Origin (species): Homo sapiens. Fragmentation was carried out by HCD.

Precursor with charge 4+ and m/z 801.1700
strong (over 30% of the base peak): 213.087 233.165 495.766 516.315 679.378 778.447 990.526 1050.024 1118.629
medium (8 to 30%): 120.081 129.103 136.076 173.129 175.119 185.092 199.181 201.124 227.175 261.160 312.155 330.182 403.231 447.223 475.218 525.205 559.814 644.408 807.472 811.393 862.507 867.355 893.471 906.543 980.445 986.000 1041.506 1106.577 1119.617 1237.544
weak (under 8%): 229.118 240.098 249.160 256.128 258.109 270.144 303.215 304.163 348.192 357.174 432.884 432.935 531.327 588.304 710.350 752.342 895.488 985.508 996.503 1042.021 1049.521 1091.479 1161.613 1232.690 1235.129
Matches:
- KLFSLSSVEQLDQVHGSNEIPDVYIVER: fairly high, 90%
Modifications: none
Formula: C142H225N37O47
Error: +4.8 ppm
Explained intensity: 76%
Protein match: WD repeat domain phosphoinositide-interacting protein 1 (WIPI1, Q5MNZ9)
Taxon: Homo sapiens
Neutral mass: 3200.651 Da
Order not shown by the fragments: K1-V8, E9-Q10, D12-N18
Fragment matches: 990.53 is y8 | 679.38 is y5 | 213.09 is internal PD | 778.45 is y6 | 495.77 is y8++ | 516.32 is y4 | 1050.02 is b19++ | 233.17 is internal LF-CO | 312.16 is internal PDV | 893.47 is y7 | 120.08 is Imm-F | 1119.62 is b10 | 173.13 is internal SL-CO | 403.23 is y3 | 175.12 is y1 | 330.18 is internal LFS-H2O | 185.09 is internal PD-CO | 136.08 is Imm-Y | 862.51 is b8 | 201.12 is internal SL | 261.16 is internal LF | 1106.58 is b20++ | 1041.51 is b19-NH3++ | 475.22 is internal PDVY | 304.16 is y2 | 1042.02 is y18++ | 240.10 is internal EQ-H2O | 1232.69 is b11 | 348.19 is internal LFS | 229.12 is internal VE | 588.30 is internal PDVYI | 357.17 is internal VEQ | 258.11 is internal EQ | 985.51 is b18++